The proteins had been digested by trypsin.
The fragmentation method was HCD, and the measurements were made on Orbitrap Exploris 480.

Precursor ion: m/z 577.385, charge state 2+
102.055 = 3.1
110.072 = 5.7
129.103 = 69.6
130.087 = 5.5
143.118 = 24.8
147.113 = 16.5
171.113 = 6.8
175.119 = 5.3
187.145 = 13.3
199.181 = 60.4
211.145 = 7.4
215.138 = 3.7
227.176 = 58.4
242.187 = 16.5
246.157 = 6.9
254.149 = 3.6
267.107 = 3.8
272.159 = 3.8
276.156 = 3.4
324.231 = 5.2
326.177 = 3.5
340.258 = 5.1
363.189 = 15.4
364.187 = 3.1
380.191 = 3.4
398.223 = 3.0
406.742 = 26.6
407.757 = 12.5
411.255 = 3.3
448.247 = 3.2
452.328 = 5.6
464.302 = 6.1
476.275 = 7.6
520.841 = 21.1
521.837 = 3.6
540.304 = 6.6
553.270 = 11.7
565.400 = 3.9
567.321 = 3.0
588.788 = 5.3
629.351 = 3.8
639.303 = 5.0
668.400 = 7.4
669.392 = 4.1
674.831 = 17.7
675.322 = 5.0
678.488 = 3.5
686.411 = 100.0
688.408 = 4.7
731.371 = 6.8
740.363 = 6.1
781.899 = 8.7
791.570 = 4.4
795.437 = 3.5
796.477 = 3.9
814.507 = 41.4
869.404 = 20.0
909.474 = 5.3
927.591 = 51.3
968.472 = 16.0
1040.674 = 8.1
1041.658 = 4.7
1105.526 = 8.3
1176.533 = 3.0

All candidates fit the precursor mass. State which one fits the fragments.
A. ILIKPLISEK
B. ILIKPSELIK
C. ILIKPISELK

The answer is A, ILIKPLISEK. b and y ions that find a matching peak: 15 for A, 11 for B and 13 for C.

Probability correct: 99%
Fragment assignments: y6 (686.411), y1-H2O (129.103), a2 (199.181), b2 (227.176), y8 (927.591), y7 (814.507), y9++ (520.841), internal-IK (242.187), y1 (147.113), y3 (363.189), y7++ (407.757), y9 (1040.674), y4 (476.275), internal-PL (211.145), y6-H2O (668.400), internal-PLISE (540.304), y8++ (464.302), internal-LIKP (452.328), y1-NH3 (130.087), internal-PLI (324.231), b3 (340.258), b7 (791.570), b6 (678.488), y2 (276.156), imm. E (102.055)
Probable co-eluting peptide: GITIATAHVEYETATR/3 at m/z 578.30, with b2 (171.113), y1 (175.119), b3 (272.159), y6 (740.363), y7 (869.404), y8 (968.472), y9 (1105.526)